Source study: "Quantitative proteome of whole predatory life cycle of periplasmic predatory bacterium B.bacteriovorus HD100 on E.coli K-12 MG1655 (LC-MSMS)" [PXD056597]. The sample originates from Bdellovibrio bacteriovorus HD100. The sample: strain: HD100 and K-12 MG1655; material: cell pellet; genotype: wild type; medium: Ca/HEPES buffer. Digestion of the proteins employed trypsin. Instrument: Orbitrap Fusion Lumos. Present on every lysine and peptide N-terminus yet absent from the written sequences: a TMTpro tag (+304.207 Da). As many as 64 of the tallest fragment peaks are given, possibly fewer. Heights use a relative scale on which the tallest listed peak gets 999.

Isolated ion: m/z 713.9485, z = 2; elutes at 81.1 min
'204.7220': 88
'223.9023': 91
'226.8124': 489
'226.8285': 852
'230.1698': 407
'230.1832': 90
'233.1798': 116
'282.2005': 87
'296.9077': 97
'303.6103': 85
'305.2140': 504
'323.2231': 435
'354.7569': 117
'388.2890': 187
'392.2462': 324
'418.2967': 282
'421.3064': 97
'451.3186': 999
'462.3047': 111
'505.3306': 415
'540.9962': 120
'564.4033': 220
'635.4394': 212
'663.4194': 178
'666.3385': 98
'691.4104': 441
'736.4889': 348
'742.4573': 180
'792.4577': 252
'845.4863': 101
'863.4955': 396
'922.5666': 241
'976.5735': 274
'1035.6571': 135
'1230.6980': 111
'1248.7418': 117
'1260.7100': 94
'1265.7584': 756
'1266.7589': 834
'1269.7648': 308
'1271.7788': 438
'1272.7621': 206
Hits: {"SLWTALK": "99%"}
Elemental formula: C55[13C]14H113N11[15N]4O16
Precursor mass error: -1.1 ppm
Share of listed intensity explained: 42%
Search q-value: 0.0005
Species: Bdellovibrio bacteriovorus
Measured neutral mass: 1425.882 Da
Peak annotations:
'204.7220': 88 n/a
'223.9023': 91 n/a
'226.8124': 489 n/a
'226.8285': 852 n/a
'230.1698': 407 n/a
'230.1832': 90 n/a
'233.1798': 116 n/a
'282.2005': 87 n/a
'296.9077': 97 n/a
'303.6103': 85 n/a
'305.2140': 504 whole tag
'323.2231': 435 n/a
'354.7569': 117 n/a
'388.2890': 187 n/a
'392.2462': 324 b1
'418.2967': 282 n/a
'421.3064': 97 n/a
'451.3186': 999 y1
'462.3047': 111 n/a
'505.3306': 415 b2
'540.9962': 120 n/a
'564.4033': 220 y2
'635.4394': 212 y3
'663.4194': 178 a3
'666.3385': 98 n/a
'691.4104': 441 b3
'736.4889': 348 y4
'742.4573': 180 n/a
'792.4577': 252 b4
'845.4863': 101 b5-18
'863.4955': 396 b5
'922.5666': 241 y5
'976.5735': 274 b6
'1035.6571': 135 y6
'1230.6980': 111 n/a
'1248.7418': 117 n/a
'1260.7100': 94 n/a
'1265.7584': 756 n/a
'1266.7589': 834 n/a
'1269.7648': 308 n/a
'1271.7788': 438 n/a
'1272.7621': 206 n/a